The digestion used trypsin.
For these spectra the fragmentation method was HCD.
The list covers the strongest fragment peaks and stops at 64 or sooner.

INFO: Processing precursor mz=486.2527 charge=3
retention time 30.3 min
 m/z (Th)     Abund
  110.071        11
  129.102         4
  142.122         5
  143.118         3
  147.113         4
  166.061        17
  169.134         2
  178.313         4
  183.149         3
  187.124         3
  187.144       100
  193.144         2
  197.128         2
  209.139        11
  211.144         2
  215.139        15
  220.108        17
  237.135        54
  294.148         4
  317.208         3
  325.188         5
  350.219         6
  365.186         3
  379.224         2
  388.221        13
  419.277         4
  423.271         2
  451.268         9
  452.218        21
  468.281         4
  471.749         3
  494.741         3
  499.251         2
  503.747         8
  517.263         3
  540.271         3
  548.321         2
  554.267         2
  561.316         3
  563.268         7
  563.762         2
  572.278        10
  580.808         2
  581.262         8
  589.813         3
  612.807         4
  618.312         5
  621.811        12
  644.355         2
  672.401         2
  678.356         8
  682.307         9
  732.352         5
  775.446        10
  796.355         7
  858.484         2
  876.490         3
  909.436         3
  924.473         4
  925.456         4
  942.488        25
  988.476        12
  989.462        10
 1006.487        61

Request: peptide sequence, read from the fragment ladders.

With a charge of 3+, the precursor at m/z 486.2527 amounts to 1455.736 Da as a neutral molecule.

y series, read from the C-terminus, beginning at water plus a proton (19.018):
y1 147.113: +128.095 = K
y2 294.148: +147.035 = M(+15.99)
y3 365.186: +71.038 = A
y4 452.218: +87.032 = S
y5 581.262: +129.044 = E
y6 682.307: +101.045 = T
y7 796.355: +114.048 = N
y8 909.436: +113.081 = L/I
y9 1006.487: +97.051 = P
Step from the last y ion to MH+: 450.26 = an unread stretch

b ladder as read from the N-terminus, with a proton (1.007) as the base:
b2 215.139: +214.132 = possibly L/I + T (order not shown)
b4 451.268: +236.129 = possibly H + V (order not shown)
b5 548.321: +97.053 = P
b7 775.446: +227.125 = possibly A + R, or L/I + N, or Q + V (order not shown)
b8 876.490: +101.044 = T

These singly charged ions give only part of the sequence: (214.132 Da)(236.129 Da)PLNTESAM[Oxidation]K. I and L are not distinguished.

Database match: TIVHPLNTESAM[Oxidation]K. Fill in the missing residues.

214.132 Da is TI, whose residues add up to 214.132.
236.129 Da is VH, whose residues add up to 236.127.
Peptide mass: 1455.739 Da (calculated).

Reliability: 99%
Matched peaks: imm. H 110.071; y(1)-H2O 129.102; y(1) 147.113; PL-CO internal 183.149; a(2) 187.144; b(2)-H2O 197.128; VH-CO internal 209.139; PL internal 211.144; b(2) 215.139; VH internal 237.135; y(2) 294.148; PLN internal 325.188; IVH internal 350.219; y(3) 365.186; b(7)-H2O 2+ 379.224; y(4)-CH4SO 388.221; a(4) 423.271; b(4) 451.268; y(4) 452.218; y(9)-CH4SO 2+ 471.749; y(9)-H2O 2+ 494.741; y(9) 2+ 503.747; y(5)-CH4SO 517.263; b(5) 548.321; y(10)-H2O 2+ 563.268; y(10)-NH3 2+ 563.762; y(10) 2+ 572.278; y(5) 581.262; y(11)-CH4SO 2+ 589.813; y(11)-H2O 2+ 612.807; y(6)-CH4SO 618.312; y(11) 2+ 621.811; y(12) 2+ 678.356; y(6) 682.307; y(7)-CH4SO 732.352; b(7) 775.446; y(7) 796.355; b(8)-H2O 858.484; b(8) 876.490; y(8) 909.436; y(9)-CH4SO 942.488; y(9)-H2O 988.476; y(9)-NH3 989.462; y(9) 1006.487